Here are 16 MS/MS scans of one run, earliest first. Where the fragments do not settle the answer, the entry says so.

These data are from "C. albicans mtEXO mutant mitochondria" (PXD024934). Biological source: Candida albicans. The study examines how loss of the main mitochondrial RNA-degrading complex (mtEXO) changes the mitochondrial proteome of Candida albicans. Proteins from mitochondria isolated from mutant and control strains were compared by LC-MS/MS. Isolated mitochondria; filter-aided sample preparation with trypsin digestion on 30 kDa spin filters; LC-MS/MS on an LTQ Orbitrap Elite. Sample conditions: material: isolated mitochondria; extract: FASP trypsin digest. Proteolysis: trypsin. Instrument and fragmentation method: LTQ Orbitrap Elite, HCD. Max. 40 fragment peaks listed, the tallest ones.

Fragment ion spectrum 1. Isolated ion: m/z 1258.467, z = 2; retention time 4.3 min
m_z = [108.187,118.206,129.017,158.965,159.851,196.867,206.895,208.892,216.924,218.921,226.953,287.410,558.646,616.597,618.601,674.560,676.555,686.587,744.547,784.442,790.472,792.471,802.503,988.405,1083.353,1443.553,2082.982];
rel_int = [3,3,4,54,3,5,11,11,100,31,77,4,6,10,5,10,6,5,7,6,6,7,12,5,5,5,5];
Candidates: no peptide assigned
Observed mass: 2514.919 Da

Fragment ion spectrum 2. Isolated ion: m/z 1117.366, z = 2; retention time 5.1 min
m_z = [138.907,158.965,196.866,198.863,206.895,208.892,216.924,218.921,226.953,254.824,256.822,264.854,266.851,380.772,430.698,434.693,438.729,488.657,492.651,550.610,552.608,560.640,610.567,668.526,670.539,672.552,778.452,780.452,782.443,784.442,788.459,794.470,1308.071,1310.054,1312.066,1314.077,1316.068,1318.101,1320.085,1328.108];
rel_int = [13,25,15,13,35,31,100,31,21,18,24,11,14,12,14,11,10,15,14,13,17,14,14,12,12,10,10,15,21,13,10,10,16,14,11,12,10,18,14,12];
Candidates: unknown
Observed mass: 2232.717 Da

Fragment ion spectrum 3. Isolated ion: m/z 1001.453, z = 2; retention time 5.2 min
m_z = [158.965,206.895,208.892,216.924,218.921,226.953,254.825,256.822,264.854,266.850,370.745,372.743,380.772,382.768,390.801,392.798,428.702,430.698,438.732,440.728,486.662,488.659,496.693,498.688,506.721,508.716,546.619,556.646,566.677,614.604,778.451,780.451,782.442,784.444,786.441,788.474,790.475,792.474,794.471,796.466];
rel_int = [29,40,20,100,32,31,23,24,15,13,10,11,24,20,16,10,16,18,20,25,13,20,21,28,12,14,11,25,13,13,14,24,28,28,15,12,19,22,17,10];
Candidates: no peptide assigned
Observed mass: 2000.891 Da

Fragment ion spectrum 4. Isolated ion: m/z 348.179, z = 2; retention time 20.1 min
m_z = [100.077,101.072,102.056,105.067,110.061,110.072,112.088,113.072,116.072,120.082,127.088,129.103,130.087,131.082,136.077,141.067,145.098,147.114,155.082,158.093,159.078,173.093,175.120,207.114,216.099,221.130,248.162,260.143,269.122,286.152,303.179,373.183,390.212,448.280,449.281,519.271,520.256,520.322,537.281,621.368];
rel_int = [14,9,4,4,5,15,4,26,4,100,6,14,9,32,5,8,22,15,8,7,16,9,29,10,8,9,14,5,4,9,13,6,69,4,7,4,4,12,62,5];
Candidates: unassigned
Observed mass: 694.343 Da

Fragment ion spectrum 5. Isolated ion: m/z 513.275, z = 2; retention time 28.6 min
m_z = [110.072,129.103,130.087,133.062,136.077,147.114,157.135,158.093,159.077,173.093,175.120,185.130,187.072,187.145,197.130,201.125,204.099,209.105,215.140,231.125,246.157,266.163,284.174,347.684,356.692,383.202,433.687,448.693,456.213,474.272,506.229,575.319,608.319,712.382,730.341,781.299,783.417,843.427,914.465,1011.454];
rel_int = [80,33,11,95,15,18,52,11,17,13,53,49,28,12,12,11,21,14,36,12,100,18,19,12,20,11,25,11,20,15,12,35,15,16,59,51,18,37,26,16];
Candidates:
1. EIAHTIGER: high, 95%
Mods: none
Theoretical neutral mass: 1024.5302 Da
Share of listed intensity explained: 27%
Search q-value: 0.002
Observed mass: 1024.535 Da
Order not shown by the fragments: E1-I2, I6-E8
Annotated peaks: [(175.12, "y1"), (474.27, "y4"), (575.32, "y5"), (712.38, "y6"), (356.69, "y6 2+"), (783.42, "y7"), (158.09, "y1-NH3"), (347.68, "y6-H2O 2+"), (383.20, "y7-H2O 2+"), (215.14, "a2"), (110.07, "imm H")]

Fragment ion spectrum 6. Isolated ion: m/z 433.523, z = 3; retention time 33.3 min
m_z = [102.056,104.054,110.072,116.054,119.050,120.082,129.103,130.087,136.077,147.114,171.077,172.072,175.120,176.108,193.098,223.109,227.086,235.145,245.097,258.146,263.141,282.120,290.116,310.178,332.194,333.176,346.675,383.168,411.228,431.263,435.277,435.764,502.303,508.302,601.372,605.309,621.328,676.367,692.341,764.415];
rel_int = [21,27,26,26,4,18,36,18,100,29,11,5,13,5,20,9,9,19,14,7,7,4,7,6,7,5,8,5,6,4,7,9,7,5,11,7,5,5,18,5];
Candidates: none found
Observed mass: 1297.547 Da

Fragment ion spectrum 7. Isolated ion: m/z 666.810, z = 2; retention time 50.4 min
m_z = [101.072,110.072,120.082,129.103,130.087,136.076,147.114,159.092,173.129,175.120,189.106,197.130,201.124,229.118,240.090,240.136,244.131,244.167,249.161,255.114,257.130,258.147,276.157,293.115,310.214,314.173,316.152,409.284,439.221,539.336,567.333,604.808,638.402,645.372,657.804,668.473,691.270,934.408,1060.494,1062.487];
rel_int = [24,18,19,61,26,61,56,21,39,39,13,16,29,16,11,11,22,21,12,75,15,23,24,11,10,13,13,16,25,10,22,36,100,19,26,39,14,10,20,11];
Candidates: unidentified
Observed mass: 1331.605 Da

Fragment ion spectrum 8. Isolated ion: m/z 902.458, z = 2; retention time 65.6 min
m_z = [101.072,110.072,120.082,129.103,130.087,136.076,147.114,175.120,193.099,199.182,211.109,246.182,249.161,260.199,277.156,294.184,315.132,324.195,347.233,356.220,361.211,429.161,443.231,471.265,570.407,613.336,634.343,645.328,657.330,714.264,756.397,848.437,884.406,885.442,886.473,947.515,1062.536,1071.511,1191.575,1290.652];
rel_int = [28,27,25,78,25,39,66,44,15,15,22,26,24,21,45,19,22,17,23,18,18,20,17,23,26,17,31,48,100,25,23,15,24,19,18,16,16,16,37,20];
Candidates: no reliable match
Observed mass: 1802.901 Da

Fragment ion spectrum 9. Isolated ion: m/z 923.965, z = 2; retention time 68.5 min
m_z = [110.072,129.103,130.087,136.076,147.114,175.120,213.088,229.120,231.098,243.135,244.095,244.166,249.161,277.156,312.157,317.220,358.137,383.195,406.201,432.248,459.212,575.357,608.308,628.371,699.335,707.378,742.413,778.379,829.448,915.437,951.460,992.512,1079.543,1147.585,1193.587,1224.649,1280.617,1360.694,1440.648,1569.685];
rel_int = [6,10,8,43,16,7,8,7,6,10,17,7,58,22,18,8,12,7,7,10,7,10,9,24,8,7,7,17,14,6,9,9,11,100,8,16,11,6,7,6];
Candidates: unidentified
Observed mass: 1845.915 Da
Seems to contain ions of: YIEC(cam)SNSYSNPVDAVK/2 at m/z 923.42, with y1 147.11, b2 277.16, y3 317.22, y4 432.25, y6 628.37, y7 742.41, y10 1079.54, y11 1193.59, y12 1280.62, y13 1440.65, y14 1569.69

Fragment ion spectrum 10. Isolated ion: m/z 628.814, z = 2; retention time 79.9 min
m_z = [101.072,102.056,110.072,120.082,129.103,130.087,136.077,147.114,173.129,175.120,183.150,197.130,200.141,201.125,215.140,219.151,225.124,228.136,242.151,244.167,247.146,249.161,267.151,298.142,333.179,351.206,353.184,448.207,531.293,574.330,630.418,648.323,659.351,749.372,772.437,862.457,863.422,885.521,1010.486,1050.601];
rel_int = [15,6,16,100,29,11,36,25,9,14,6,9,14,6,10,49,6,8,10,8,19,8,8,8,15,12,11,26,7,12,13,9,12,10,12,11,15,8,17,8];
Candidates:
1. VFNTDTVEFGK: very low, 35%
2. something else: moderate, 65%
Observed mass: 1255.613 Da
Annotated peaks: [(147.11, "y1"), (351.21, "y3"), (1010.49, "y9"), (247.15, "b2"), (129.10, "y1-H2O"), (130.09, "y1-NH3"), (219.15, "a2"), (102.06, "imm E"), (120.08, "imm F")]
Likely interfering peptide: ELQLIQAGVER/2 at m/z 628.36, with y1 175.12, y5 531.29, y6 659.35, y7 772.44, y8 885.52

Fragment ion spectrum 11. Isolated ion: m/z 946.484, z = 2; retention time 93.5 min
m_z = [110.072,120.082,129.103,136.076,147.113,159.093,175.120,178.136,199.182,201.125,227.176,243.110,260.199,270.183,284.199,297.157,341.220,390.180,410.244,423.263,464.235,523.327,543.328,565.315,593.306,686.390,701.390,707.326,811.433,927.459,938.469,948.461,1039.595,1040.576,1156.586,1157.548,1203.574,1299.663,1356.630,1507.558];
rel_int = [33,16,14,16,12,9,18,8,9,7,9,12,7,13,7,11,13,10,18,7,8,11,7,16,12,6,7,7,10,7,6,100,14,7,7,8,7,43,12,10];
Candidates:
1. LIDNHPYLDISYVSSR: moderate, 80%
2. something else: very low, 20%
Observed mass: 1890.953 Da
Annotated peaks: [(175.12, "y1"), (811.43, "y7"), (1299.66, "y11"), (227.18, "b2"), (593.31, "b5"), (199.18, "a2"), (565.32, "a5"), (110.07, "imm H"), (136.08, "imm Y")]

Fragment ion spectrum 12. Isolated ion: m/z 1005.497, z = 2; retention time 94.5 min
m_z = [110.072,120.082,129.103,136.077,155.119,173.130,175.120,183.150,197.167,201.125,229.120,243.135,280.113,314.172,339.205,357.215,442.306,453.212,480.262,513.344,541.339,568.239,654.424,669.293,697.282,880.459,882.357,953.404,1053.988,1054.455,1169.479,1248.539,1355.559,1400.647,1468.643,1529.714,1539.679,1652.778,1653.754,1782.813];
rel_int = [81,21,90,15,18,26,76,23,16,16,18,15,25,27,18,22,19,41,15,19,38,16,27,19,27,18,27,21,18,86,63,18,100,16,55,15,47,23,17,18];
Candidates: none found
Observed mass: 2008.979 Da
Seems to contain ions of: KVELALWDTAGQEDYDR/2 at m/z 1004.99, with y1 175.12, b3 357.22, y3 453.21, y4 568.24, y5 697.28, y7 882.36, y10 1169.48, y12 1468.64, y13 1539.68

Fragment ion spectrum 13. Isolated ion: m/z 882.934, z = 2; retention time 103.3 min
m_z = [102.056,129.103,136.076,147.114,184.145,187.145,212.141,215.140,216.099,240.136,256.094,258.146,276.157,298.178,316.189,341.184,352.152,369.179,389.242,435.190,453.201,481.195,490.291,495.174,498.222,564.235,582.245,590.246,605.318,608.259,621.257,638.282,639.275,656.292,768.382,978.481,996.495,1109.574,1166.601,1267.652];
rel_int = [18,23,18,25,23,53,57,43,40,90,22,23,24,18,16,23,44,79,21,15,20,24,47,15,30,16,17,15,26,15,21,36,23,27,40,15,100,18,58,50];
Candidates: not identified
Observed mass: 1763.853 Da

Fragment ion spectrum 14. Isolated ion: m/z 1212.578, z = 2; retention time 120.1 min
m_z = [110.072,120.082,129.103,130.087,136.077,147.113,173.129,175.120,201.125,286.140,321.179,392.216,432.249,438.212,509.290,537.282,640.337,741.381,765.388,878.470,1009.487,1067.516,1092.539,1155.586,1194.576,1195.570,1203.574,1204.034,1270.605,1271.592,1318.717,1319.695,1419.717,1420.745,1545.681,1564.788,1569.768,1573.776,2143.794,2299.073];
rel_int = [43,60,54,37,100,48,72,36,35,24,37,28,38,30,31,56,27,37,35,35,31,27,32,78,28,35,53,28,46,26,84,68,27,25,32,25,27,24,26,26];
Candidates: not identified
Observed mass: 2423.141 Da

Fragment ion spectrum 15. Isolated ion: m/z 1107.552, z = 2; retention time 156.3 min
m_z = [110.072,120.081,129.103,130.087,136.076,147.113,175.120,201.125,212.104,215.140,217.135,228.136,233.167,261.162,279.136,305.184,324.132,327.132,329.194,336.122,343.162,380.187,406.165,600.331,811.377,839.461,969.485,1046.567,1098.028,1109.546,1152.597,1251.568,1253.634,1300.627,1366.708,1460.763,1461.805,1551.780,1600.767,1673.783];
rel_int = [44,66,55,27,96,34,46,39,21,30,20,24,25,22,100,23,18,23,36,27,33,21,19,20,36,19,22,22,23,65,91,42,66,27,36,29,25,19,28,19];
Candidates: no confident match
Observed mass: 2213.089 Da

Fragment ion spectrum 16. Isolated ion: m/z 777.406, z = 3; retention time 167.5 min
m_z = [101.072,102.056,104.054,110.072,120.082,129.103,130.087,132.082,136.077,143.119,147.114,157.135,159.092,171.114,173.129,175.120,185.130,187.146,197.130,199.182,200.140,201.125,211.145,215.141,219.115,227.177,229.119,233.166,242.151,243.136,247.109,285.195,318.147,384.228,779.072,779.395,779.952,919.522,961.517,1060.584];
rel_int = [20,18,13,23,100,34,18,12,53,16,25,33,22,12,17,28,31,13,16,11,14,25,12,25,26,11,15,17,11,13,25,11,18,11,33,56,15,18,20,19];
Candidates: unassigned
Observed mass: 2329.196 Da